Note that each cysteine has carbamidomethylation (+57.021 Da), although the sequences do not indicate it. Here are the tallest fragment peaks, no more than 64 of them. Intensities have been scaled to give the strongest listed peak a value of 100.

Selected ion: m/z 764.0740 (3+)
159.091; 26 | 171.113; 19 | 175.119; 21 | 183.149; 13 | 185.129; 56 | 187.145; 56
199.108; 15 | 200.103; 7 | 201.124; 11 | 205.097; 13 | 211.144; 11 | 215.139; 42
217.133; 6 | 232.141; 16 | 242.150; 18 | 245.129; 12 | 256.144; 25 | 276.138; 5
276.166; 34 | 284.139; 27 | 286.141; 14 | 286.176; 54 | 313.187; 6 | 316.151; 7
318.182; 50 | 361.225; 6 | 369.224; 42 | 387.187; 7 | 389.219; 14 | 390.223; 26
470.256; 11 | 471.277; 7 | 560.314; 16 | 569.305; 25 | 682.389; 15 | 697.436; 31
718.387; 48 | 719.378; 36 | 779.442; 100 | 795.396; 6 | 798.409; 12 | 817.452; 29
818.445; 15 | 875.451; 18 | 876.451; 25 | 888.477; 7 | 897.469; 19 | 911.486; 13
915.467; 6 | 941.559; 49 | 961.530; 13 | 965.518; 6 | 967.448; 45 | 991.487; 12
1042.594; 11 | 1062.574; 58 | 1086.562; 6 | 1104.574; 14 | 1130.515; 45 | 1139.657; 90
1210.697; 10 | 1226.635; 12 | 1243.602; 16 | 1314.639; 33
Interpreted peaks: {"159.091": "imm(W)", "175.119": "y1", "185.129": "b2", "316.151": "ISD internal", "369.224": "y3", "387.187": "b4", "390.223": "y7^2", "569.305": "y5", "682.389": "y6", "779.442": "y7", "897.469": "b10-H2O", "965.518": "y8", "1062.574": "y9"}
Call: AISDLSGATVIAEPWPLAEPPR 90%
PTMs: none
Chemical formula: C104H164N26O32
Calculated mass: 2289.2005 Da
Mass error: -0.1 ppm
Backbone bonds with an ion: 9 of 21
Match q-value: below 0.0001
Source protein: ABC-type transport auxiliary lipoprotein component domain-containing protein (Pden_2691, A1B5I4)
Observed mass: 2289.200 Da
Residues whose order the peaks leave open: A1-I2, S3-D4, L5-E13, A18-E19
Another precursor seems to contribute: LALGDIYELAQGGTAVGTGLNTR (3+), giving y2 276.166, y5 560.314, y7 718.387, y8 817.452, b8 875.451

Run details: Sample species: Paracoccus denitrificans PD1222. Sample conditions: strain: PD1222; material: cells; time: mid-exponential phase; extract: SDS lysate, tryptic peptides (SP3). Proteins were cut into peptides with trypsin. The spectra were recorded on Q Exactive.